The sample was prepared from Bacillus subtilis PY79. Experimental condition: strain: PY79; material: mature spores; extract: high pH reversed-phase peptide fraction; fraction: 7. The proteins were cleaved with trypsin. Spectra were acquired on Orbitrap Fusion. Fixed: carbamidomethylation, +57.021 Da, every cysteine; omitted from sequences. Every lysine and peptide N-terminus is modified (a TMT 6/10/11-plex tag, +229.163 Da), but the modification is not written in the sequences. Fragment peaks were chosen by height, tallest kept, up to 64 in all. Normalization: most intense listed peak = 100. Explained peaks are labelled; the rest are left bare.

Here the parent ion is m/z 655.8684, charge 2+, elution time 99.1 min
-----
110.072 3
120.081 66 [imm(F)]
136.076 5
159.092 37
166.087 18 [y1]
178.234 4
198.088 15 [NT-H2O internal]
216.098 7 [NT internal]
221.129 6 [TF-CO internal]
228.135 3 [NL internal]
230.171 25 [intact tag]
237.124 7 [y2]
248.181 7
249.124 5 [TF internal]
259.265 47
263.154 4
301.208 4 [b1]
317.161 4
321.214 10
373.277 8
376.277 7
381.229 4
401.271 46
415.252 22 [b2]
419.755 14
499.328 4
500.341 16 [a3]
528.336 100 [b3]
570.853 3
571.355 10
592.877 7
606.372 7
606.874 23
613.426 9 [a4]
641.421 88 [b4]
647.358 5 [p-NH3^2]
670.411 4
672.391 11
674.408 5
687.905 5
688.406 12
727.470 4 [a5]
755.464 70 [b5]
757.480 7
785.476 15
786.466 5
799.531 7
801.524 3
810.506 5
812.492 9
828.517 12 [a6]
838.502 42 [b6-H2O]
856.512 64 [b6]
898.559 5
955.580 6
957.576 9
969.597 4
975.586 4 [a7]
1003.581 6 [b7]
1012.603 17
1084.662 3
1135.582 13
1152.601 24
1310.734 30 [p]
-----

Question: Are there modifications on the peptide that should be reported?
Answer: No modifications to list.

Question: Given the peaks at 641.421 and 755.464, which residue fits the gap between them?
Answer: Between the peaks lies a gap of 114.043, matching asparagine (N), for which the residue mass is 114.043.

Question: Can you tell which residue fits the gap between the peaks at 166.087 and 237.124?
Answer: The gap equals 71.037 and corresponds to alanine (A), which has a residue mass of 71.037.

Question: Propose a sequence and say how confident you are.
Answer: ANLINTFAAF
ID confidence: high

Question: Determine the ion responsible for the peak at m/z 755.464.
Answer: The peak at m/z 755.464 is the ion b5, which here means the first 5 residues (ANLIN), charge 1+.

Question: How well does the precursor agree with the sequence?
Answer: Calculated m/z: 655.8689; error: -0.8 ppm.